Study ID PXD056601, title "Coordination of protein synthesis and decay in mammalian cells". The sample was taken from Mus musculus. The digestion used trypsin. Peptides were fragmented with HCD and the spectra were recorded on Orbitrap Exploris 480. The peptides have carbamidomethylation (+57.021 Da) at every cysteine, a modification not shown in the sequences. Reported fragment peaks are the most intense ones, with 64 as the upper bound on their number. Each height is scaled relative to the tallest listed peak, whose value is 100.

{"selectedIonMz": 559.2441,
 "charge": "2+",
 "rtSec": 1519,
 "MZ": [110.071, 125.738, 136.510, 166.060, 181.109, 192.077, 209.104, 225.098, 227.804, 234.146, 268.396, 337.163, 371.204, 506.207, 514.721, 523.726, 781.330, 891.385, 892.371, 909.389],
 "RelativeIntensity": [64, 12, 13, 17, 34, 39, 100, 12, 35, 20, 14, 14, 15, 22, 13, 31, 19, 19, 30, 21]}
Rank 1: AHQSYCHSK [very strong, 99%]
Modified residues: only the fixed ones
Chemical formula: C46H68N16O15S
Cleavages seen: 5 of 8
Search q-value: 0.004
Protein: Ran-binding protein 9 (Ranbp9, P69566)
Measured neutral mass: 1116.474 Da
Residues whose order the peaks leave open: S4-C6, S8-K9
Interpreted peaks: 234.15 = y_2; 371.20 = y_3; 781.33 = y_6; 909.39 = y_7; 523.73 = y_8^2+; 209.10 = b_2; 337.16 = b_3; 891.39 = y_7-H2O; 892.37 = y_7-NH3; 514.72 = y_8-H2O^2+; 181.11 = a_2; 225.10 = int(HS); 110.07 = imm(H)